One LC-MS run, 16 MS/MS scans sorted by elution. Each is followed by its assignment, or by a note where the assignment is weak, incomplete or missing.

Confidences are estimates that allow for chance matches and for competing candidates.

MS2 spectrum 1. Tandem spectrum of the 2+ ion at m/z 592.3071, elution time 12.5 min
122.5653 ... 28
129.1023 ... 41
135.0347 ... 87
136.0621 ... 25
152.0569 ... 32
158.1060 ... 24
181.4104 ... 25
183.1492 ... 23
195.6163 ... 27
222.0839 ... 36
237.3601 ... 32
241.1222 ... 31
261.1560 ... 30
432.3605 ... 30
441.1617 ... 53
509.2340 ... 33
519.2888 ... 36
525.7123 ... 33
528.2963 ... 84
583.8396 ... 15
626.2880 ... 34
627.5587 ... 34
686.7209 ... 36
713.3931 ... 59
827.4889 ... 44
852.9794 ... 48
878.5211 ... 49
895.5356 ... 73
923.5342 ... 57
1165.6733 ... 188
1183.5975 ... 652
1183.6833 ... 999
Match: unassigned

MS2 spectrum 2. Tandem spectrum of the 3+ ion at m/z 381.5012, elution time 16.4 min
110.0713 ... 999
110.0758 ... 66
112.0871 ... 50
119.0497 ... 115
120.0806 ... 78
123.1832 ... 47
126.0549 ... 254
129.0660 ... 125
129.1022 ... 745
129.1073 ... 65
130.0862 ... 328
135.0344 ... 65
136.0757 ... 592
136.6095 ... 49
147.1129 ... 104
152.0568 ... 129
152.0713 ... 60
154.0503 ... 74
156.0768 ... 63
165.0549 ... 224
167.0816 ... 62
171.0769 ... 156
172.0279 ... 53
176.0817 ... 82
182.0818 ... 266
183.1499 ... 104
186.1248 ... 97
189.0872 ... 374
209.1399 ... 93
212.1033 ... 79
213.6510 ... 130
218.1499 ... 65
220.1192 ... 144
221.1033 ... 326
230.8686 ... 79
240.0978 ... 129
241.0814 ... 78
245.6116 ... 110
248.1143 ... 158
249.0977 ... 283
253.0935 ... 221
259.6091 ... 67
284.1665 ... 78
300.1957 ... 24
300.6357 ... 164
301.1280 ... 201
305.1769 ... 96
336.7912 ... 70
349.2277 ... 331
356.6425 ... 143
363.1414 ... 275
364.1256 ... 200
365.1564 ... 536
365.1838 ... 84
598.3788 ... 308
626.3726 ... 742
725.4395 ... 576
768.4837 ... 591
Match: no peptide assigned

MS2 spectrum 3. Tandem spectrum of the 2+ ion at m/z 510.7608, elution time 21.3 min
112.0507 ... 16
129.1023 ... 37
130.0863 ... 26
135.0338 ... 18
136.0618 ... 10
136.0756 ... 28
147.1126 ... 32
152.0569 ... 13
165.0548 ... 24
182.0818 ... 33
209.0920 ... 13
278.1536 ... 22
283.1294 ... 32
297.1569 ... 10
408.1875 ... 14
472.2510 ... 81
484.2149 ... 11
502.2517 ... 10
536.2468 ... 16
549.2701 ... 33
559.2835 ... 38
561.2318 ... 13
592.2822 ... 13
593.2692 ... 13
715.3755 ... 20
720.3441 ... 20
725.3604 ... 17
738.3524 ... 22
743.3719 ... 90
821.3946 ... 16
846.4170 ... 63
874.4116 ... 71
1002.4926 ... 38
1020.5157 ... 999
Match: RLSDSPSMK
Conf.: probable, 90%
What each peak is:
m/z 147.1126: y1
m/z 278.1536: y2
m/z 549.2701: y5
m/z 472.2510: b4
m/z 559.2835: b5
m/z 743.3719: b7
m/z 874.4116: b8
m/z 129.1023: y1-H2O
m/z 130.0863: y1-NH3
m/z 725.3604: b7-H2O
m/z 715.3755: a7
m/z 846.4170: a8
m/z 502.2517: precursor-NH3++
m/z 1020.5157: precursor

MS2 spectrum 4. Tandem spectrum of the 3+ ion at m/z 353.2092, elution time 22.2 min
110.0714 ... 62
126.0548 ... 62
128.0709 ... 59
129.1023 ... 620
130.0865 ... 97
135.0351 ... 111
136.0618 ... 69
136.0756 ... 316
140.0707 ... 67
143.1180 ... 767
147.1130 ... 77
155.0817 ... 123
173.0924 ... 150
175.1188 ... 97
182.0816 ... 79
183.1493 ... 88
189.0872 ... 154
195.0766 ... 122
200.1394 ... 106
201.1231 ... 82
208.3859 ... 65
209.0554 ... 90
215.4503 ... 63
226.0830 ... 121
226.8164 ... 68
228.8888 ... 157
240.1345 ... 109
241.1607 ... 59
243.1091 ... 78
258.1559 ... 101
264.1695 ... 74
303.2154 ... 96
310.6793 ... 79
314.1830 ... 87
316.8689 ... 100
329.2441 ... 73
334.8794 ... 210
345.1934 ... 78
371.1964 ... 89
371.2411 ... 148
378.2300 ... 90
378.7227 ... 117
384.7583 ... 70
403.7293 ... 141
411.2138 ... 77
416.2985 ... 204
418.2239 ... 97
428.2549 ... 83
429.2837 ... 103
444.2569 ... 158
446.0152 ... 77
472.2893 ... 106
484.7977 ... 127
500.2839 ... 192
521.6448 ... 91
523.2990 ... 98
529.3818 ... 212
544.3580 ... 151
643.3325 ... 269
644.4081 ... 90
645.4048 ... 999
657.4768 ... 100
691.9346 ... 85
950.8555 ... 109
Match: GLNQTQLRK
Conf.: confident, 99%
What each peak is:
m/z 147.1130: y1
m/z 303.2154: y2
m/z 416.2985: y3
m/z 544.3580: y4
m/z 645.4048: y5
m/z 444.2569: y7++
m/z 129.1023: y1-H2O
m/z 130.0865: y1-NH3
m/z 200.1394: y3-NH3++
m/z 264.1695: y4-NH3++
m/z 378.2300: y6-H2O++
m/z 378.7227: y6-NH3++
m/z 143.1180: a2

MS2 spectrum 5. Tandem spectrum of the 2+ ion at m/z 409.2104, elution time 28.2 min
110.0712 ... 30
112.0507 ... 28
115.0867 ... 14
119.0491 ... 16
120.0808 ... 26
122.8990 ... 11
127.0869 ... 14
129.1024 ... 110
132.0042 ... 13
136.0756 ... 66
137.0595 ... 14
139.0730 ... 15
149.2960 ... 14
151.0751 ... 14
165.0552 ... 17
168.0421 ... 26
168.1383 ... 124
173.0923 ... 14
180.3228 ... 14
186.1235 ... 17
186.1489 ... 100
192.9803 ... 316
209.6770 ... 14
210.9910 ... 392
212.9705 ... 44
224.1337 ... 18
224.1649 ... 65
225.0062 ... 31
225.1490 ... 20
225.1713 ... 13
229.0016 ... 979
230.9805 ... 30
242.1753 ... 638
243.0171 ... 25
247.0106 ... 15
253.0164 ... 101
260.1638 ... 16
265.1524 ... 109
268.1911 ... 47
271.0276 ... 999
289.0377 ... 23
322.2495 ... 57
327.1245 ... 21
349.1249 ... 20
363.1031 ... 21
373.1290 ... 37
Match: not identified

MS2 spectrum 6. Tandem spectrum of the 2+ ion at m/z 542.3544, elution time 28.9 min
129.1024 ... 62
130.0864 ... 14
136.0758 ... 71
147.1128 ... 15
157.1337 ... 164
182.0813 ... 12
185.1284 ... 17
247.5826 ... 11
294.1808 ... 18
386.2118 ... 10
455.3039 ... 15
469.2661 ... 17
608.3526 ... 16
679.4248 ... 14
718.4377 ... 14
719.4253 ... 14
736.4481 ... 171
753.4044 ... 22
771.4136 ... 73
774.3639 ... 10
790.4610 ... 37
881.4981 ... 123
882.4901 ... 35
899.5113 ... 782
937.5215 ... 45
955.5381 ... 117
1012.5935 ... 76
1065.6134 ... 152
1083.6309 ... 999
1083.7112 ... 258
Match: KPKTTPKRK
Conf.: unlikely, 30%
Next best: KLRGKEKPK (unlikely, 5%)
What each peak is (top candidate):
m/z 147.1128: y1
m/z 455.3039: b4
m/z 129.1024: y1-H2O
m/z 130.0864: y1-NH3
Looks chimeric with: AIYGTRKFK/2 at m/z 542.32, with b2 185.1284, y2 294.1808, y5 679.4248, y6 736.4481, b7 790.4610, y7 899.5113, b8 937.5215, y8 1012.5935

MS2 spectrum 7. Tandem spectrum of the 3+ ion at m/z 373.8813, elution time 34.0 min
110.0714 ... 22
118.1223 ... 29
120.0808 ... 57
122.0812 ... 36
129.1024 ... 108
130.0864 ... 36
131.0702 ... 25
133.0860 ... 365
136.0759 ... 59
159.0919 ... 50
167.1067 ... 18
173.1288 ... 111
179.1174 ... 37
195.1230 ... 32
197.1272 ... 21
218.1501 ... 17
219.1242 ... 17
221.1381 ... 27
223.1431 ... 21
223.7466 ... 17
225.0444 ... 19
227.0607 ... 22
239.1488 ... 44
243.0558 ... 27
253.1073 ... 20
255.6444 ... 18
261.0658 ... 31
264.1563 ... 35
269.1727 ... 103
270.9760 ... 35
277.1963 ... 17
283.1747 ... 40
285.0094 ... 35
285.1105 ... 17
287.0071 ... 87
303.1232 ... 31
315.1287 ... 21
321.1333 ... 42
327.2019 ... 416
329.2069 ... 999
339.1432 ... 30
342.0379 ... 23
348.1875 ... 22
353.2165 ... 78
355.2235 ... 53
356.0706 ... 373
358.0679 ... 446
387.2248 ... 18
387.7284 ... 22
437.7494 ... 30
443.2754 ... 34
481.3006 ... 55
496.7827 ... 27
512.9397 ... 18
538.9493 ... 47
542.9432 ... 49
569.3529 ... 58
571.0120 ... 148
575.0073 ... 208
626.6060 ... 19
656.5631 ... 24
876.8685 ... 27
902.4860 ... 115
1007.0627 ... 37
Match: no reliable match

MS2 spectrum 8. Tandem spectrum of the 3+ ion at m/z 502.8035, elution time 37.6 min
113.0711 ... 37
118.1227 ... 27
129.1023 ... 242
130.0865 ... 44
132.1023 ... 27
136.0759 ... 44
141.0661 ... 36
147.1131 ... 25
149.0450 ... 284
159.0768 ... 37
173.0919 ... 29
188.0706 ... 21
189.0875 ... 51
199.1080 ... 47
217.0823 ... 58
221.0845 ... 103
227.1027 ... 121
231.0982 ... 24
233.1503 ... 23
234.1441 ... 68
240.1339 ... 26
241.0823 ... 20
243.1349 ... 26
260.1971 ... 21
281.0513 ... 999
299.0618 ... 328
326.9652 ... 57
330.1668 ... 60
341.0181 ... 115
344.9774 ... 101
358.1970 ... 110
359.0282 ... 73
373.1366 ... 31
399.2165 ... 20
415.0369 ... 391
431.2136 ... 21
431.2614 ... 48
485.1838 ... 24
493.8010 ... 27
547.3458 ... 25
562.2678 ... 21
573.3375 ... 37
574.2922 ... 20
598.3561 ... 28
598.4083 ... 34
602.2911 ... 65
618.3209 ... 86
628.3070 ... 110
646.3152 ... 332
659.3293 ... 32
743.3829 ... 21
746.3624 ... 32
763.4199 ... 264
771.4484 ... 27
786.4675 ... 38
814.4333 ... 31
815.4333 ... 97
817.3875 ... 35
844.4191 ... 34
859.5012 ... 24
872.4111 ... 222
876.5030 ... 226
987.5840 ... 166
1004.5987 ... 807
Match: no confident match

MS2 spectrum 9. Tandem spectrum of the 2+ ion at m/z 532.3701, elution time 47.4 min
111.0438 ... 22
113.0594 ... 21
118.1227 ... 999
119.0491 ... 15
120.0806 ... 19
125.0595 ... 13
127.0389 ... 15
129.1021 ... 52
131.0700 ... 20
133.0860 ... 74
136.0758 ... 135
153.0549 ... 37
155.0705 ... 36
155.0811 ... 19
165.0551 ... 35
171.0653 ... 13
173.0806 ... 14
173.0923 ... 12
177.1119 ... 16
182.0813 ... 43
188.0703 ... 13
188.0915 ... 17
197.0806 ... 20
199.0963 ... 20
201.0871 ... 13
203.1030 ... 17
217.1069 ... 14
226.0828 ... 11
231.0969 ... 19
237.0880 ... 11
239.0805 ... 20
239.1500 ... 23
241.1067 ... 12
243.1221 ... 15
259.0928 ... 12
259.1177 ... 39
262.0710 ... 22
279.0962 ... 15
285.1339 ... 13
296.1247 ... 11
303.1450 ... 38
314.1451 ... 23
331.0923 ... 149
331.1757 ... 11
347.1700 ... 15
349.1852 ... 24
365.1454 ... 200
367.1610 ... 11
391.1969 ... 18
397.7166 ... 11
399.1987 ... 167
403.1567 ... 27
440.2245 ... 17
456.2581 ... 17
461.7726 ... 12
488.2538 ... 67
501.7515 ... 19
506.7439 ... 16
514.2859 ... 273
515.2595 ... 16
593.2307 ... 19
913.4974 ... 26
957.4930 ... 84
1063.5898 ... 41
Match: not identified

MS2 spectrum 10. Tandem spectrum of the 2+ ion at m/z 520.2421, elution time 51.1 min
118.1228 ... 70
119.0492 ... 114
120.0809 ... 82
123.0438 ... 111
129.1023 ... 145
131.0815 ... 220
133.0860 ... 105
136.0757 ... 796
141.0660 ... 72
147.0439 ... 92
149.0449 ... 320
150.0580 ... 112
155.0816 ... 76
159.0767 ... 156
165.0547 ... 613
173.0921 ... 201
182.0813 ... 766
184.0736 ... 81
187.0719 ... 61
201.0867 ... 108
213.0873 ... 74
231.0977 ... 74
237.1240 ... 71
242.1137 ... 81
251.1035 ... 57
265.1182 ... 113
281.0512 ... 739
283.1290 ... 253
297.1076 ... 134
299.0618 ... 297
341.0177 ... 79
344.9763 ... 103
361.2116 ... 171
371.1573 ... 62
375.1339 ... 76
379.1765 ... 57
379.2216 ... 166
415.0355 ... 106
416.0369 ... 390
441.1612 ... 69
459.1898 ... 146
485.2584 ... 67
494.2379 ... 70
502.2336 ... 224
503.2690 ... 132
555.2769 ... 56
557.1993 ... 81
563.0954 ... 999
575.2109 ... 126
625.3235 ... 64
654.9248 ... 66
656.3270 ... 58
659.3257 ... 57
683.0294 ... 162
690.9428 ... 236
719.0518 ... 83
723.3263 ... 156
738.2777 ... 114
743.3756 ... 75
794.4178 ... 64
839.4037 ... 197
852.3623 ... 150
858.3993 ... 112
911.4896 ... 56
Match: AEMKSPVDY
Conf.: possible, 50%
What each peak is:
m/z 182.0813: y1
m/z 297.1076: y2
m/z 839.4037: y7
m/z 201.0867: b2
m/z 743.3756: b7
m/z 858.3993: b8
m/z 173.0921: a2
m/z 136.0757: immonium Y

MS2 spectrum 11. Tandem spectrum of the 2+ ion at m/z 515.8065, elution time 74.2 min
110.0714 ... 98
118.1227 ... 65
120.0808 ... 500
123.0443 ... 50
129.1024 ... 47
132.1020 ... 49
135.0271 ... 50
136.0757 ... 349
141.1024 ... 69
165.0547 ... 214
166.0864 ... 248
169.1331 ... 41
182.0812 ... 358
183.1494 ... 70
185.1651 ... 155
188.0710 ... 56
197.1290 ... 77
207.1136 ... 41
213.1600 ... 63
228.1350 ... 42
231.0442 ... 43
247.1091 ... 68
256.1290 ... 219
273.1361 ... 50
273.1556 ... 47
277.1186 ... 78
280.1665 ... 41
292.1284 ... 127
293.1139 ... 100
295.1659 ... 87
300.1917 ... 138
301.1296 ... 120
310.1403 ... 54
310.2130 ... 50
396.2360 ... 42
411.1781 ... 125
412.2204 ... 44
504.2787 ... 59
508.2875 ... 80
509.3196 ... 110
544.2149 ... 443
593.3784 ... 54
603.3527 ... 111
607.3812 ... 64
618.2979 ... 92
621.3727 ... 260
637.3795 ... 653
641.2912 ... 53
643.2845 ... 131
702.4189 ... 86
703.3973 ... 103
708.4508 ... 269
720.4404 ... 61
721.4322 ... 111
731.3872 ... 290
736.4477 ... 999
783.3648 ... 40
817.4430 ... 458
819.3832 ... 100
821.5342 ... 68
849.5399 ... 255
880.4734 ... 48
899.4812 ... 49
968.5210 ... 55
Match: RPAALQVLY
Conf.: probable, 95%
What each peak is:
m/z 182.0812: y1
m/z 295.1659: y2
m/z 396.2360: b4
m/z 509.3196: b5
m/z 637.3795: b6
m/z 736.4477: b7
m/z 849.5399: b8
m/z 504.2787: y4-H2O
m/z 708.4508: a7
m/z 821.5342: a8
m/z 136.0757: immonium Y

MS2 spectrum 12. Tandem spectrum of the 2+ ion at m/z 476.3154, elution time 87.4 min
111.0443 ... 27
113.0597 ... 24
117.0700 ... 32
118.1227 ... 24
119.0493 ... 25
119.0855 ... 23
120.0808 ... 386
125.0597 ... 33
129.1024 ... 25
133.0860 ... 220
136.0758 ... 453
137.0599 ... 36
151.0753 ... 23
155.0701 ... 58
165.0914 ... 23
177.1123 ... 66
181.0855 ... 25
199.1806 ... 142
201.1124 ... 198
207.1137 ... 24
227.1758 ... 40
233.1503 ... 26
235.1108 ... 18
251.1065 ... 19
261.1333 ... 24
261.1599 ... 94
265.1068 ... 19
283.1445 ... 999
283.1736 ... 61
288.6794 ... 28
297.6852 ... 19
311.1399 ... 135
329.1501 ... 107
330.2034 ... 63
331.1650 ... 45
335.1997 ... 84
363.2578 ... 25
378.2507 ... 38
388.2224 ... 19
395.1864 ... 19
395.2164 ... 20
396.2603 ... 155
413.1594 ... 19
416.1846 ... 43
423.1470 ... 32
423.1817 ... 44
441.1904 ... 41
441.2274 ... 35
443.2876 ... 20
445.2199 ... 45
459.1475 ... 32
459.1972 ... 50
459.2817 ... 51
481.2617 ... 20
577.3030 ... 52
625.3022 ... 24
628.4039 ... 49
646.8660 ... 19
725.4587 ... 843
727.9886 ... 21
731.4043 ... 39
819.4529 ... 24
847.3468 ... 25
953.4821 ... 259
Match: LLPGKLPTL
Conf.: likely, 75%
What each peak is:
m/z 233.1503: y2
m/z 330.2034: y3
m/z 443.2876: y4
m/z 628.4039: y6
m/z 725.4587: y7
m/z 227.1758: b2
m/z 199.1806: a2
m/z 396.2603: internal LPGK

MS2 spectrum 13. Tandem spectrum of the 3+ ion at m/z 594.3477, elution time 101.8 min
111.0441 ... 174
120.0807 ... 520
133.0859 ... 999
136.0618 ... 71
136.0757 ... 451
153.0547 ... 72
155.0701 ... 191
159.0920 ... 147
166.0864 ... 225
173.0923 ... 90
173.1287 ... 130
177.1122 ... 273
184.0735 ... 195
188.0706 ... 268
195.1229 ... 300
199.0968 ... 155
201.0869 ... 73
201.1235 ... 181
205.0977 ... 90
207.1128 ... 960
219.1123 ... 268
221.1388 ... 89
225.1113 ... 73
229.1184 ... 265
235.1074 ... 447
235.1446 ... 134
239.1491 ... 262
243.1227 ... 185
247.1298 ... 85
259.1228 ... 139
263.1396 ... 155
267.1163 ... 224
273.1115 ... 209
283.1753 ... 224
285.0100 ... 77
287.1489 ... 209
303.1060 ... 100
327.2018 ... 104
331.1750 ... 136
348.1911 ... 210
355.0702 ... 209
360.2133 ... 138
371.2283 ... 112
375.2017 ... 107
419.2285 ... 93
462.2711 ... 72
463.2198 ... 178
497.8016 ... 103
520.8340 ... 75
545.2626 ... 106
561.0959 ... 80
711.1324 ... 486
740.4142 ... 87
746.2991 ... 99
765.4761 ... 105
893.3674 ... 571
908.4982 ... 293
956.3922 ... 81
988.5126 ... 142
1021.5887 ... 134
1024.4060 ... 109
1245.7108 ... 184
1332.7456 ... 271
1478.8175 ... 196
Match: unidentified

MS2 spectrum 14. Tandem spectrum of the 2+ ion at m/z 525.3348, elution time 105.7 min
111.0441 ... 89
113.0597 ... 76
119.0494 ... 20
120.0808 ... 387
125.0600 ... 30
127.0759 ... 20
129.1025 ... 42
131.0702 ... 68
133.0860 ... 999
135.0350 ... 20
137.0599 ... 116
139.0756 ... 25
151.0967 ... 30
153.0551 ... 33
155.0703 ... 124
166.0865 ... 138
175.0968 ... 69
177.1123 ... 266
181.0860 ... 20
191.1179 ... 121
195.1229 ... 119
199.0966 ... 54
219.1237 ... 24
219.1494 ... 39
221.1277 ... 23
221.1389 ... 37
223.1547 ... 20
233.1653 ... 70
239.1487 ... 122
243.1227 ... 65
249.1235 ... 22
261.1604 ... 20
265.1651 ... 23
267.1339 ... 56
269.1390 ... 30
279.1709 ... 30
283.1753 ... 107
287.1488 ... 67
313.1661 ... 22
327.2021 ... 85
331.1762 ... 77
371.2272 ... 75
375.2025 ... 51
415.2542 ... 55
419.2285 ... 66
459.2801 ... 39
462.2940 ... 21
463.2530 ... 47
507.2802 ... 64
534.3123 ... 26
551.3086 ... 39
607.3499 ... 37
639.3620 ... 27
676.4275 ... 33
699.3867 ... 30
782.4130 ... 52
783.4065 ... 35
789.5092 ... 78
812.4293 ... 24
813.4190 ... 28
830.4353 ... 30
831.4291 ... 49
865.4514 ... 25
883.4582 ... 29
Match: no confident match

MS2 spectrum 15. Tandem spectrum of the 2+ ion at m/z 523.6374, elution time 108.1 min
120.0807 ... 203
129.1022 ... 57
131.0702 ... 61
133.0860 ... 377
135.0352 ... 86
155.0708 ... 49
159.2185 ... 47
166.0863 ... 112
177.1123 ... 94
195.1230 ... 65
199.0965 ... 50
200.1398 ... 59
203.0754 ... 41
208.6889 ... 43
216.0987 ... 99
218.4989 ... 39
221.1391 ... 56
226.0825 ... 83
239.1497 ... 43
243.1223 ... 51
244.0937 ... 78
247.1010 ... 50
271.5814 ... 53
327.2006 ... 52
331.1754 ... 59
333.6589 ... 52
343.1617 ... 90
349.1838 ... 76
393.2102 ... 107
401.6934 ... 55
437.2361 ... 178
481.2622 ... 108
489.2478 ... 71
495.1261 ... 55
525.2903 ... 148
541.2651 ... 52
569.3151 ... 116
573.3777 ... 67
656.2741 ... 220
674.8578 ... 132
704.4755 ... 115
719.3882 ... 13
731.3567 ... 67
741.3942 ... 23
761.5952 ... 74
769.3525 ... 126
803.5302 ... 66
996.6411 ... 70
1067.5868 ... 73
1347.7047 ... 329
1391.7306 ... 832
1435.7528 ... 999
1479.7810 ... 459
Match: no reliable match

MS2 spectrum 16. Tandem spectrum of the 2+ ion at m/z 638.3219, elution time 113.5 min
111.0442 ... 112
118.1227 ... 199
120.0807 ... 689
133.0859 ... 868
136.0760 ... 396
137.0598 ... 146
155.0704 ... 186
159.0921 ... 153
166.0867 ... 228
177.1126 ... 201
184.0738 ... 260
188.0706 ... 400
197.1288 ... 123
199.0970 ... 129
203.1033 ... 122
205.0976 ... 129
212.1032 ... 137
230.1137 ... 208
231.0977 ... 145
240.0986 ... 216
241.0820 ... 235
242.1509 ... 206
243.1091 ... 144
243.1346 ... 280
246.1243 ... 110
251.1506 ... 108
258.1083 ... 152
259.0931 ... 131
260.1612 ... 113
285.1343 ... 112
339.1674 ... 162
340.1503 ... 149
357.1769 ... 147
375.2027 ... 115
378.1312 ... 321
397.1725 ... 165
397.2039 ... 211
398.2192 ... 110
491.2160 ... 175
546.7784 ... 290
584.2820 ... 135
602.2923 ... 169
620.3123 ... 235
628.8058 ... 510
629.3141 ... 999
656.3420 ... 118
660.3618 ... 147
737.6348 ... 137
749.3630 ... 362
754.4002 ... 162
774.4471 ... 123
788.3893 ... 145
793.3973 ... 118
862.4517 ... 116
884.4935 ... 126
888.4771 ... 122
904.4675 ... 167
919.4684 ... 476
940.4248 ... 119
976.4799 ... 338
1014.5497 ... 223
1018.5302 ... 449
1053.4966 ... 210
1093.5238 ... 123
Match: QEVGLFHLGEF
Conf.: confident, 99%
What each peak is:
m/z 166.0867: y1
m/z 602.2923: y5
m/z 749.3630: y6
m/z 862.4517: y7
m/z 919.4684: y8
m/z 1018.5302: y9
m/z 258.1083: b2
m/z 357.1769: b3
m/z 584.2820: y5-H2O
m/z 240.0986: b2-H2O
m/z 241.0820: b2-NH3
m/z 339.1674: b3-H2O
m/z 340.1503: b3-NH3
m/z 397.1725: b4-NH3
m/z 656.3420: b6-H2O
m/z 793.3973: b7-H2O
m/z 397.2039: b7-H2O++
m/z 1093.5238: b10-NH3
m/z 546.7784: b10-H2O++
m/z 230.1137: a2
m/z 629.3141: precursor-H2O++
m/z 251.1506: internal HL
m/z 285.1343: internal FH
m/z 398.2192: internal LFH
m/z 120.0807: immonium F

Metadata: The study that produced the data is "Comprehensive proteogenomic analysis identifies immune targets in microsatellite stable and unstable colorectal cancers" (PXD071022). Biological source: Homo sapiens. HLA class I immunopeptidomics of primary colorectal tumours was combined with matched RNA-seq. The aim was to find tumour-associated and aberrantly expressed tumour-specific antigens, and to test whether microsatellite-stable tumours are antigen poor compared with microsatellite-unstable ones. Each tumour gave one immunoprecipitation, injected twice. Sample details: material: primary tumor tissue (sigmoid colon); clinical group: colon adenocarcinoma; extract: HLA class I peptides (W6/32 immunoprecipitation). Protease: none. Acquired on Orbitrap Ascend.